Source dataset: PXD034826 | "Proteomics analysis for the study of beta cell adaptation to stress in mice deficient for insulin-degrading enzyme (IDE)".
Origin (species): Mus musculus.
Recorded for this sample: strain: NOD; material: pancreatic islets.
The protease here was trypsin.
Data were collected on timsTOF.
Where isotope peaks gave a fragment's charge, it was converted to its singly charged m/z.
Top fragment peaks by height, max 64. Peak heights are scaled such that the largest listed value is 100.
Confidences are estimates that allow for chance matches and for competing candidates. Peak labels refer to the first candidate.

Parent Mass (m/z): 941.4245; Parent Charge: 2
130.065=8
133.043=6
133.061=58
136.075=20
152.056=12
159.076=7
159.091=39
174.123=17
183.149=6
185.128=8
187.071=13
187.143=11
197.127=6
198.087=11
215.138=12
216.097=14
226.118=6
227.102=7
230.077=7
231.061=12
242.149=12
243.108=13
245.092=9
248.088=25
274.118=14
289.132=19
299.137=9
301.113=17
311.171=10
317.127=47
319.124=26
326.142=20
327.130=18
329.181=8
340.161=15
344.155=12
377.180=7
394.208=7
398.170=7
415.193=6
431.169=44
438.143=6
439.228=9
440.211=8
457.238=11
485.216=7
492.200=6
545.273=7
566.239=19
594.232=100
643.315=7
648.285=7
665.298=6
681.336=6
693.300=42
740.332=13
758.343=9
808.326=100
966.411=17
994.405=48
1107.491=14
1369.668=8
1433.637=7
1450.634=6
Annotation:
mz,ion
133.043,Imm-C(cam)
133.061,y1+
136.075,Imm-Y
159.076,AD-CO internal
159.091,Imm-W
185.128,IA internal
187.071,AD internal
187.143,TI-CO internal
197.127,TI-H2O internal
198.087,NT-H2O internal
215.138,TI internal
216.097,NT internal
230.077,y2-H2O+
231.061,y2-NH3+
242.149,IQ internal
243.108,QN internal
248.088,y2+
289.132,a2+
301.113,y3-H2O+
311.171,NTI-H2O internal
317.127,b2+
319.124,y3+
326.142,QNT-H2O internal
329.181,NTI internal
344.155,QNT internal
377.180,NYV internal
431.169,b3+
438.143,C[+57.0215]NY internal
457.238,IQNT internal
566.239,a4+
594.232,b4+
693.300,b5+
808.326,b6+
966.411,a7+
994.405,b7+
1107.491,b8+
1450.634,b11+
Candidate sequences:
  [+57.0215]-VC[+57.0215]NYVDWIQNTIADN (strong, 90%)
Precursor error: -1.0 ppm
Share of listed intensity explained: 78%
Bond coverage: 11 of 14
Residues the ladder does not order: V1-C2, Q9-T11